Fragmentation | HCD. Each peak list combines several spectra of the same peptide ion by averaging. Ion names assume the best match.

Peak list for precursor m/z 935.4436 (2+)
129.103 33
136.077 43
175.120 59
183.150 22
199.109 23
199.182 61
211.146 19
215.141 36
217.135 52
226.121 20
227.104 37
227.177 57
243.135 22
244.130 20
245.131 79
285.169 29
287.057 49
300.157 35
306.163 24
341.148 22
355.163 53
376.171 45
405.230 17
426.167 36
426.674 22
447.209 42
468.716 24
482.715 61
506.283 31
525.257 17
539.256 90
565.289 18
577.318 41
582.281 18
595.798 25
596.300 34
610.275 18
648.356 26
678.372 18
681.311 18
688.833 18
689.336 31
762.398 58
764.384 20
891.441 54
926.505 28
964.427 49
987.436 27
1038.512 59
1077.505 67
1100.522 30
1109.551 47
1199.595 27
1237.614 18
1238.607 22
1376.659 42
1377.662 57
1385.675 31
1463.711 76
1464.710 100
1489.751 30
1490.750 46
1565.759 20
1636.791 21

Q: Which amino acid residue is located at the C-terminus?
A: R, that is, arginine.

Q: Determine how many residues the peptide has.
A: A total of 17 residues.

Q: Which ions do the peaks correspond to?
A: {"y13 iso1": 1464.710, "y13": 1463.711, "y9": 1038.512, "y1": 175.120, "y7": 762.398, "y8": 891.441, "int. PEQ": 355.163, "y10": 1109.551, "imm(Y)": 136.077, "y5": 577.318, "y4": 506.283, "y6": 648.356, "y2": 306.163, "y11 iso1": 1238.607, "int. AAT-H2O": 226.121, "int. AAT": 244.130, "y11": 1237.614, "y3": 405.230}

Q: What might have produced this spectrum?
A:
  AYATPEQAFENAATVMR (prob. 0.99)

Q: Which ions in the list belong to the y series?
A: y1, y2, y3, y4, y5, y6, y7, y8, y9, y10, y11 and y13.